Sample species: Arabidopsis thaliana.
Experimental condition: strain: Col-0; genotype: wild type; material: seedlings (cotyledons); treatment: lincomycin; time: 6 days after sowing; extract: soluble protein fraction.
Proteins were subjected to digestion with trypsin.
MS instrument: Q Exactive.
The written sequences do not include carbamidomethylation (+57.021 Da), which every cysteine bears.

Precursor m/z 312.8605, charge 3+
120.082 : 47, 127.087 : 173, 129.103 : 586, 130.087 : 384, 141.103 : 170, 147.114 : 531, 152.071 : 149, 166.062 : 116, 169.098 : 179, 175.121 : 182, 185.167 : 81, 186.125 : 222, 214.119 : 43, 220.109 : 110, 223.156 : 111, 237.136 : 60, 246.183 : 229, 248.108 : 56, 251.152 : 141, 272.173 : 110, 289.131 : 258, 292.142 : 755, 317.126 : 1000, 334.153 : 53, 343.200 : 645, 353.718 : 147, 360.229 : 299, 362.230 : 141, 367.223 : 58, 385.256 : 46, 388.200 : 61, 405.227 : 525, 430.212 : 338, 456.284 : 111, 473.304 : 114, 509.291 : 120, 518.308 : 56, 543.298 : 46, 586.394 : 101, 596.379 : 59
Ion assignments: 147.114 [y1 +K], 246.183 [y2 +V], 360.229 [y3 +N], 473.304 [y4 +L], 586.394 [y5 +I], 362.230 [y6²⁺ +H], 214.119 [b2 +NV], 129.103 [y1-H2O], 130.087 [y1-NH3], 343.200 [y3-NH3], 456.284 [y4-NH3], 353.718 [y6-NH3²⁺], 334.153 [b3-NH3], 186.125 [a2]
Best candidate: NVHILNVK [almost certain]
Elemental formula: C42H73N13O11
Precursor error: +4.7 ppm
Share of listed intensity explained: 42%
Backbone bonds with an ion: 6 of 7
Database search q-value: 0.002